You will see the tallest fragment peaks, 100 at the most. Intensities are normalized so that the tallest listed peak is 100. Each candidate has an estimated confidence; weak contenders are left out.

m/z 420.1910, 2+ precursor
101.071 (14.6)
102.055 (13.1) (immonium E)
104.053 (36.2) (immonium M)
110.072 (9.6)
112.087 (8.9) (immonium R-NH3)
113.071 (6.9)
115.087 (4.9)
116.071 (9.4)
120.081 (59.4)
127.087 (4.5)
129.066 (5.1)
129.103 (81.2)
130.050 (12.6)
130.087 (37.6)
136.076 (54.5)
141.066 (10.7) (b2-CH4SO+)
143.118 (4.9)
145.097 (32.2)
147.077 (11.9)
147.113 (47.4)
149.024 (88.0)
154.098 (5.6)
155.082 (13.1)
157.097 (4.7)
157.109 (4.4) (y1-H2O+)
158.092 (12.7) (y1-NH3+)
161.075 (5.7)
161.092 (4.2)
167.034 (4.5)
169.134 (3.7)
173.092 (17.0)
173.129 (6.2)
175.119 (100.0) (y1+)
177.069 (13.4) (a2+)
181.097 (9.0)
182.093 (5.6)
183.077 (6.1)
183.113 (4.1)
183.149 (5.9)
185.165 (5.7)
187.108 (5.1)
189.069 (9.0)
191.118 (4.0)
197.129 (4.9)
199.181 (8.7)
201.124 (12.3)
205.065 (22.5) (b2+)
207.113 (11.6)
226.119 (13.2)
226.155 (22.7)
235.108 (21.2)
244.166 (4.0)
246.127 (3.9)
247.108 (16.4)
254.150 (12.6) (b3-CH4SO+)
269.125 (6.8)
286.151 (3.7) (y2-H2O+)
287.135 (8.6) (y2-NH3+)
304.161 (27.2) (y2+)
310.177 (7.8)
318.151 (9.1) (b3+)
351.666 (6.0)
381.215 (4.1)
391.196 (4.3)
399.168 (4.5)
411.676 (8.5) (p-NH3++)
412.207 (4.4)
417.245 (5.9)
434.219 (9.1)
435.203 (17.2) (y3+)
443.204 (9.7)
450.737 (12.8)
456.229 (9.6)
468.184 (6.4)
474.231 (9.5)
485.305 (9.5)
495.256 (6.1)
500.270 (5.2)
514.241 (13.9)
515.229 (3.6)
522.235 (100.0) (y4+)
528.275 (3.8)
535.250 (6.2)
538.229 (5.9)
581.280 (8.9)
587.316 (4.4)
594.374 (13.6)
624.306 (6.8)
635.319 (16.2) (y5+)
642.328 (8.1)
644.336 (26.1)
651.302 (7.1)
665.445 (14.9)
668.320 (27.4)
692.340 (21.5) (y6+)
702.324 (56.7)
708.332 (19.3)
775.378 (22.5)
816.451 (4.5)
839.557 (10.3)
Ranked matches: {"M(ox)GLSMER": "99%"}
Modifications: oxidation on M1; Matched intensity: 29%; Backbone bonds with an ion: 6 of 6; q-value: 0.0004; Organism: Homo sapiens; Precursor neutral mass: 838.367 Da; Order taken from the database: none

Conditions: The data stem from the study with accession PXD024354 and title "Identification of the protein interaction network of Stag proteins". The sample was sourced from Homo sapiens. The study maps chromatin-bound STAG1 (SA1) interaction partners in HCT116 cells with and without acute auxin-induced RAD21 (cohesin) degradation. SA1 immunoprecipitations from untreated, auxin-treated, control siRNA and SA1 siRNA cells, plus IgG mock pulldowns, were compared by label-free quantification in three biological replicates. The sample: strain: HCT116 RAD21-mAID-mClover OsTIR1; material: chromatin-bound protein immunoprecipitate. The proteins had been digested by trypsin. Instrument: Q Exactive. Charge deconvolution was applied to those fragments whose charge was readable.